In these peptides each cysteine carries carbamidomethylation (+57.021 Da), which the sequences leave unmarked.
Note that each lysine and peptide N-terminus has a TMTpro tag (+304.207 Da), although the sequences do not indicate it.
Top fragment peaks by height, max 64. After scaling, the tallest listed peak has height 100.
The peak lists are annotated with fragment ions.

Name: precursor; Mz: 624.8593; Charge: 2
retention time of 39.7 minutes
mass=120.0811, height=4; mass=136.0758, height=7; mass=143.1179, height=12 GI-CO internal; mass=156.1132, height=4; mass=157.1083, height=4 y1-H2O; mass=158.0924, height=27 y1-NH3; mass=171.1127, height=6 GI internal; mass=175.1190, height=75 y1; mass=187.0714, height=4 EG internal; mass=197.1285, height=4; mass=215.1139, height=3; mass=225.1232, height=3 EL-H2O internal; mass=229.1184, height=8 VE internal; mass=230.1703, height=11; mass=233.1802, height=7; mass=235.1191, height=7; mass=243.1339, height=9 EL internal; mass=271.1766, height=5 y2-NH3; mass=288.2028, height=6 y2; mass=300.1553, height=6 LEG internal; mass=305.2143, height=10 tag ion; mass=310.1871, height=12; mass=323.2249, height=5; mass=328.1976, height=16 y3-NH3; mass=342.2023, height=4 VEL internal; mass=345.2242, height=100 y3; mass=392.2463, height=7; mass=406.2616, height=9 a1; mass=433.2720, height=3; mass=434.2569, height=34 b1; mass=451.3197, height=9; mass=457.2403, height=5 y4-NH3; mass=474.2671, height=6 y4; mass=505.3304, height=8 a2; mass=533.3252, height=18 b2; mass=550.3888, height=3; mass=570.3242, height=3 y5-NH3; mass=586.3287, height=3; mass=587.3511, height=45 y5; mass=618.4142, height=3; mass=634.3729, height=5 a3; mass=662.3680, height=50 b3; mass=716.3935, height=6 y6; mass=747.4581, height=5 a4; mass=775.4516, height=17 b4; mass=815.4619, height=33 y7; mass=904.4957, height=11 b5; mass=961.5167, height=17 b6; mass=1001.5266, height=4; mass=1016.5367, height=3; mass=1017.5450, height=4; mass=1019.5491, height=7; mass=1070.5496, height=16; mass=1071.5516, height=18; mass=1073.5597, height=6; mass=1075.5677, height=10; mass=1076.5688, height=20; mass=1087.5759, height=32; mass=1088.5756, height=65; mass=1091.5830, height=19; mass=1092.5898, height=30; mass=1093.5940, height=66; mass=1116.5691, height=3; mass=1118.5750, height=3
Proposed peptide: EVELEGIR 99%
Modifications: only the fixed ones
Molecular formula: C48[13C]7H94N12[15N]2O18
Backbone bonds with an ion: 7 of 7
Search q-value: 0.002

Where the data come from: The sample was prepared from Rattus norvegicus. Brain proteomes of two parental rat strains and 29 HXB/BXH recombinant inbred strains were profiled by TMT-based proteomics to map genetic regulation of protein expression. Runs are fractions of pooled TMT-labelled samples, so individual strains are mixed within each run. The sample: material: whole brain. The proteins underwent trypsin digestion. The instrument was Orbitrap Fusion, and the fragmentation method was HCD.